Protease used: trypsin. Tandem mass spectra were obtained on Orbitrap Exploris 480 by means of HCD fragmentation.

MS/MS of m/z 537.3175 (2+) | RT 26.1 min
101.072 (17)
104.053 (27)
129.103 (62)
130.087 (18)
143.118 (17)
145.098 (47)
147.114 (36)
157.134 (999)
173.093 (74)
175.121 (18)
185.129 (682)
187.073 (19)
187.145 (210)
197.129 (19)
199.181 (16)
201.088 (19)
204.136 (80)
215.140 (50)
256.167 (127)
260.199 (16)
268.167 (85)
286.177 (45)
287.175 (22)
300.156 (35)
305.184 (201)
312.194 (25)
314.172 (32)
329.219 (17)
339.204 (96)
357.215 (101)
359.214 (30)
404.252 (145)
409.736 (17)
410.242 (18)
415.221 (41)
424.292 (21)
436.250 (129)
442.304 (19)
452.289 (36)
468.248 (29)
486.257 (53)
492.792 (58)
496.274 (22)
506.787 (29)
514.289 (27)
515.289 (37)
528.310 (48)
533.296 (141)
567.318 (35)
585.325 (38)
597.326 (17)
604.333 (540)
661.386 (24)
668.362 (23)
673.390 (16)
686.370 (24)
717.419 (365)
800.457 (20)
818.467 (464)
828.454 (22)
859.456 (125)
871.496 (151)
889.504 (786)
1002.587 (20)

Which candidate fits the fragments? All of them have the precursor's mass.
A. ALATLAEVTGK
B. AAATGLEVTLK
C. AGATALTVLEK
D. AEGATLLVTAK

ALATLAEVTGK, candidate A.

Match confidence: 99%
Annotated peaks: y1-18 at 129.103; y1-17 at 130.087; internal AT-28 at 145.098; y1 at 147.114; a2 at 157.134; internal AT at 173.093; b2 at 185.129; internal TL-28 at 187.145; internal TL-18 at 197.129; internal AE at 201.088; y2 at 204.136; internal TL at 215.140; b3 at 256.167; internal LAT-18 at 268.167; internal LAT at 286.177; y3-18 at 287.175; internal AEV at 300.156; y3 at 305.184; internal LAE at 314.172; a4 at 329.219; b4-18 at 339.204; b4 at 357.215; y7^2 at 359.214; y4 at 404.252; y8^2 at 409.736; internal TLAE at 415.221; y9-18^2 at 436.250; b5-18 at 452.289; y10-18^2 at 492.792; y5-18 at 515.289; p-18^2 at 528.310; y5 at 533.296; y6 at 604.333; y7 at 717.419; y8-18 at 800.457; y8 at 818.467; y9-18 at 871.496; y9 at 889.504; y10 at 1002.587